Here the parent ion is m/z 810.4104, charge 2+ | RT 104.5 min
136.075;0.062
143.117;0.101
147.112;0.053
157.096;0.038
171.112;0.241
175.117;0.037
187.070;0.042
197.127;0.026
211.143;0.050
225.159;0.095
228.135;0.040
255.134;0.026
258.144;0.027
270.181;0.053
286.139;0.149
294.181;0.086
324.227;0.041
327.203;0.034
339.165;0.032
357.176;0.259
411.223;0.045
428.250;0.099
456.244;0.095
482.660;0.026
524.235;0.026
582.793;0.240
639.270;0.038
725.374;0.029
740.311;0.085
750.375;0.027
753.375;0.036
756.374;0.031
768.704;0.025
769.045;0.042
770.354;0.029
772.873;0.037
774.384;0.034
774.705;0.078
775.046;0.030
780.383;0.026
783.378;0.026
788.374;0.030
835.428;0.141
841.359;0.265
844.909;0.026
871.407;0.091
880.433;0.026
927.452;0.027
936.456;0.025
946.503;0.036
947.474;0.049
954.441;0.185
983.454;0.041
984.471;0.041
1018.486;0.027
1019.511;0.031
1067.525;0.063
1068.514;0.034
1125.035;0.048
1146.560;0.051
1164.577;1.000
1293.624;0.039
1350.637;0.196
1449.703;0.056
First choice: VAVGEPLLTTDDDFK - high
Modified residues: none
Calculated monoisotopic mass: 1618.8090 Da
Explained intensity: 71%
Bonds covered: 12 of 14
Measured neutral mass: 1618.806 Da
Stretches of unproven order: V1-A2
Marked peaks:
136.075;0.062 <unassigned>
143.117;0.101 <a2>
147.112;0.053 <y1>
157.096;0.038 <internal VG>
171.112;0.241 <b2>
175.117;0.037 <unassigned>
187.070;0.042 <internal GE>
197.127;0.026 <unassigned>
211.143;0.050 <internal PL>
225.159;0.095 <unassigned>
228.135;0.040 <internal AVG>
255.134;0.026 <unassigned>
258.144;0.027 <unassigned>
270.181;0.053 <b3>
286.139;0.149 <internal VGE>
294.181;0.086 <y2>
324.227;0.041 <internal PLL>
327.203;0.034 <b4>
339.165;0.032 <unassigned>
357.176;0.259 <internal AVGE>
411.223;0.045 <unassigned>
428.250;0.099 <a5>
456.244;0.095 <b5>
482.660;0.026 <unassigned>
524.235;0.026 <y4>
582.793;0.240 <y10^2+>
639.270;0.038 <y5>
725.374;0.029 <unassigned>
740.311;0.085 <y6>
750.375;0.027 <unassigned>
753.375;0.036 <unassigned>
756.374;0.031 <unassigned>
768.704;0.025 <unassigned>
769.045;0.042 <unassigned>
770.354;0.029 <unassigned>
772.873;0.037 <unassigned>
774.384;0.034 <unassigned>
774.705;0.078 <unassigned>
775.046;0.030 <unassigned>
780.383;0.026 <unassigned>
783.378;0.026 <unassigned>
788.374;0.030 <unassigned>
835.428;0.141 <unassigned>
841.359;0.265 <y7>
844.909;0.026 <unassigned>
871.407;0.091 <unassigned>
880.433;0.026 <unassigned>
927.452;0.027 <unassigned>
936.456;0.025 <unassigned>
946.503;0.036 <unassigned>
947.474;0.049 <unassigned>
954.441;0.185 <y8>
983.454;0.041 <unassigned>
984.471;0.041 <unassigned>
1018.486;0.027 <unassigned>
1019.511;0.031 <unassigned>
1067.525;0.063 <y9>
1068.514;0.034 <unassigned>
1125.035;0.048 <unassigned>
1146.560;0.051 <y10-18>
1164.577;1.000 <y10>
1293.624;0.039 <y11>
1350.637;0.196 <y12>
1449.703;0.056 <y13>

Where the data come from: Experimental condition: material: cell lysate; treatment: vehicle (DMSO); time: 4 h. Proteins were digested with trypsin. The instrument was Orbitrap Fusion.